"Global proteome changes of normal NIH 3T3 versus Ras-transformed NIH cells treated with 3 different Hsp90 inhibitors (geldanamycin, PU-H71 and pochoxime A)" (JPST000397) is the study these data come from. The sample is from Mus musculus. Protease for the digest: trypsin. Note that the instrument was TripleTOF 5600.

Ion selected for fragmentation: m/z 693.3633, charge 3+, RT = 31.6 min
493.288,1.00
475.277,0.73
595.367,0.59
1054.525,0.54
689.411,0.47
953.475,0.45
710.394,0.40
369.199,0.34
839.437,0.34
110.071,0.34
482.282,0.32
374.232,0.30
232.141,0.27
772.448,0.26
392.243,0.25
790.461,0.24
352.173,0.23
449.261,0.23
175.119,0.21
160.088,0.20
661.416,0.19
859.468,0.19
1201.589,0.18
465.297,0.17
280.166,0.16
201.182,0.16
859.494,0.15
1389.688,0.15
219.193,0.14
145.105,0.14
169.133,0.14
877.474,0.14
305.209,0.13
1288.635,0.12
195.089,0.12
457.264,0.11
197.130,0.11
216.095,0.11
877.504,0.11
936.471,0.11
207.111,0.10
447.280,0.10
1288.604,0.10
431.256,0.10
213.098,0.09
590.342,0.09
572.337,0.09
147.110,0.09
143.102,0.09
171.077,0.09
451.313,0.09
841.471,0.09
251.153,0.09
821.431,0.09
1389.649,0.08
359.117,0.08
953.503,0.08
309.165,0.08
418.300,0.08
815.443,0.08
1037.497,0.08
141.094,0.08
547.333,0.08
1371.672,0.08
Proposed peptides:
#1 [+304.2054]-STPVTSFTNEDLLHGR, 0.99
Mass error: -3.2 ppm
Intensity explained: 72%
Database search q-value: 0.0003
Protein match: Chondroitin sulfate proteoglycan 4 (Cspg4, Q8VHY0)
Position in protein: 959-974
Organism: Mus musculus
What each peak is:
493.288,1.00 b2
475.277,0.73 b2-H2O
595.367,0.59 y5
1054.525,0.54 y9
689.411,0.47 b4
953.475,0.45 y8
710.394,0.40 y6
369.199,0.34 y3
839.437,0.34 y7
110.071,0.34 H immonium
482.282,0.32 y4
374.232,0.30 ?
232.141,0.27 y2
772.448,0.26 b5-H2O
392.243,0.25 b1
790.461,0.24 b5
352.173,0.23 y3-NH3
449.261,0.23 ?
175.119,0.21 y1
160.088,0.20 ?
661.416,0.19 a4
859.468,0.19 ?
1201.589,0.18 y10
465.297,0.17 a2
280.166,0.16 ?
201.182,0.16 ?
859.494,0.15 b6-H2O
1389.688,0.15 y12
219.193,0.14 ?
145.105,0.14 ?
169.133,0.14 PV-CO internal
877.474,0.14 ?
305.209,0.13 ?
1288.635,0.12 y11
195.089,0.12 HG internal
457.264,0.11 ?
197.130,0.11 PV internal
216.095,0.11 TN internal
877.504,0.11 b6
936.471,0.11 ?
207.111,0.10 ?
447.280,0.10 ?
1288.604,0.10 ?
431.256,0.10 ?
213.098,0.09 ?
590.342,0.09 b3
572.337,0.09 b3-H2O
147.110,0.09 ?
143.102,0.09 ?
171.077,0.09 ?
451.313,0.09 ?
841.471,0.09 ?
251.153,0.09 ?
821.431,0.09 y7-H2O
1389.649,0.08 ?
359.117,0.08 NED internal
953.503,0.08 ?
309.165,0.08 ?
418.300,0.08 ?
815.443,0.08 ?
1037.497,0.08 y9-NH3
141.094,0.08 ?
547.333,0.08 ?
1371.672,0.08 y12-H2O